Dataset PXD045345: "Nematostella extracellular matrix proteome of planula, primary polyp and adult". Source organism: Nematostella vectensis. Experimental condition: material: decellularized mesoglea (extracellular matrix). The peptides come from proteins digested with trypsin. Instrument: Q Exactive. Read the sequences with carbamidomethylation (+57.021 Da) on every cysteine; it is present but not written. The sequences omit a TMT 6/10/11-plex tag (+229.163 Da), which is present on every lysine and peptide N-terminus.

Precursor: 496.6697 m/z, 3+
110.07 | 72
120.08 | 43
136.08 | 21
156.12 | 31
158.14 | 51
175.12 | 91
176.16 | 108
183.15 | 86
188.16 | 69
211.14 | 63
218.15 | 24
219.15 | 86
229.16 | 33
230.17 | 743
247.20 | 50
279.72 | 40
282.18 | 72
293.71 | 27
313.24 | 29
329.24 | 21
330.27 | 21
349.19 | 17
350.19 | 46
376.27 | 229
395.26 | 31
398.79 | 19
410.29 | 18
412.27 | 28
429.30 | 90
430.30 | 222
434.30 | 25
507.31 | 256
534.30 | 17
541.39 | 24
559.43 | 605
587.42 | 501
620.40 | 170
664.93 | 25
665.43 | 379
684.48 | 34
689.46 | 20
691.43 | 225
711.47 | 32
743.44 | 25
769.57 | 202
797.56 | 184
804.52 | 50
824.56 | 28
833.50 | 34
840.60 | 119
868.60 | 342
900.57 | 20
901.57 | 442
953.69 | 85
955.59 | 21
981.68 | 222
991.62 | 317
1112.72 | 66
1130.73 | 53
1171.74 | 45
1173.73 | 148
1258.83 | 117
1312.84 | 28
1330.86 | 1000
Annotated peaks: 376.27 [y1] | 507.31 [y2] | 620.40 [y3] | 691.43 [y4] | 804.52 [y5] | 901.57 [y6] | 587.42 [b1] | 684.48 [b2] | 797.56 [b3] | 868.60 [b4] | 981.68 [b5] | 1112.72 [b6] | 559.43 [a1] | 769.57 [a3] | 840.60 [a4] | 953.69 [a5] | 183.15 [int(PI-CO)] | 211.14 [int(PI)] | 282.18 [int(PIA)] | 395.26 [int(PIAL)] | 230.17 [whole tag]
Hits: {"KPIALMK": "50%", "KPLALMK": "50%"}
Leucine and isoleucine cannot be told apart here.
Observed mass: 1486.987 Da